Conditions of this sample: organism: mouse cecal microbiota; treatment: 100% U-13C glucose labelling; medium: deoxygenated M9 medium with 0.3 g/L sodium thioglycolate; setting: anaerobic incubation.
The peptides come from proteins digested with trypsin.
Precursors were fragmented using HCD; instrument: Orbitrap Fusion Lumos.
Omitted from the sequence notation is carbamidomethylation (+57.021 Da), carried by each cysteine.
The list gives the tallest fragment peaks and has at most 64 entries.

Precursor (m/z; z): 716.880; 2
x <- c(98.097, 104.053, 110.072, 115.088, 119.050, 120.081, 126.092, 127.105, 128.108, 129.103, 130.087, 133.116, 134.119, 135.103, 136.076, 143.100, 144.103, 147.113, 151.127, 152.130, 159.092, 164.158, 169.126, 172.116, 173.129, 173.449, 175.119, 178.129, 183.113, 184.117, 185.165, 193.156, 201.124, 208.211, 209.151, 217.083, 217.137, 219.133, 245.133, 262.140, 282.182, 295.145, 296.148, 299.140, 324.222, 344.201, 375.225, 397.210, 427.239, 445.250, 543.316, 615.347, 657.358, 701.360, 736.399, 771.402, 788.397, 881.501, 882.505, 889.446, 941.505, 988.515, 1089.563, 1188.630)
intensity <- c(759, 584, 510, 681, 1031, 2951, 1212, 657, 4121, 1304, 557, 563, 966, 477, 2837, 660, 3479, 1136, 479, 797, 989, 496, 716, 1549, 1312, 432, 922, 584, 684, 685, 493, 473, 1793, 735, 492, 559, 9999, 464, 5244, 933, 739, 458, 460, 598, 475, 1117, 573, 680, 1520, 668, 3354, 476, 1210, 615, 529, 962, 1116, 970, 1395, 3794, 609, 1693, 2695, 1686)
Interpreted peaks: {"104.05": "imm M", "129.10": "y1-H2O", "130.09": "y1-NH3", "147.11": "y1", "173.13": "int VT-CO", "183.11": "int VT-H2O", "201.12": "int VT", "217.14": "a2", "245.13": "b2", "262.14": "y2", "282.18": "int PAI", "344.20": "b3", "375.23": "y3", "397.21": "int PAID", "427.24": "b4-H2O", "445.25": "b4", "543.32": "y5", "657.36": "y6", "788.40": "y7", "889.45": "y8", "988.52": "y9", "1089.56": "y10", "1188.63": "y11"}
Call: MIVTVTMNPAIDK
Assignment confidence: 0.99
Could also be: nothing close
Elemental formula: C62H109N15O19S2 | Intensity explained: 53% | Bonds covered: 10 of 12 | Precursor neutral mass: 1431.745 Da